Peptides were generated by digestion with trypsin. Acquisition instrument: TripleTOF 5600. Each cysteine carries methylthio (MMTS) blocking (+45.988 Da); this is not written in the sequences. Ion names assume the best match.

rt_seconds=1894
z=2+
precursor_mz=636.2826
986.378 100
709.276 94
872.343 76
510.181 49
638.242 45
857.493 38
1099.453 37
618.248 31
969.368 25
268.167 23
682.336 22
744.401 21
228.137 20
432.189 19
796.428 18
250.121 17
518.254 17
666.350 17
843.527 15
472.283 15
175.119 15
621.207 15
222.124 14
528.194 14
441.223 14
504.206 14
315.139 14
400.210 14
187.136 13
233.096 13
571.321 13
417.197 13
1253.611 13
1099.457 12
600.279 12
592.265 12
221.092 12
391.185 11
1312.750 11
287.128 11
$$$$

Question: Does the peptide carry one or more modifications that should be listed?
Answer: No.

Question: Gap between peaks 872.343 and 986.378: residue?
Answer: A difference of 114.035 is observed; it matches asparagine (N), residue mass 114.043.

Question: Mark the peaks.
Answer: 175.12 -> y1+, 510.18 -> y4+, 638.24 -> y5+, 709.28 -> y6+, 872.34 -> y7+, 986.38 -> y8+, 1099.46 -> y9+, 621.21 -> y5-NH3+, 969.37 -> y8-NH3+, 268.17 -> b3-H2O+

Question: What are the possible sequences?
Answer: ATINYAQGCER
Certainty: 99%
Competing matches: -

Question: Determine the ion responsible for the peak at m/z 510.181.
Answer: m/z 510.181: y4+, the last 4 residues (GCER), charge 1+.

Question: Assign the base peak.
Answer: m/z 986.378: y8+, the last 8 residues (NYAQGCER), charge 1+.

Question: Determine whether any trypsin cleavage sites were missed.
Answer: Missed cleavages: none.

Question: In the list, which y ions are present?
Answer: y1, y4, y5, y6, y7, y8 and y9.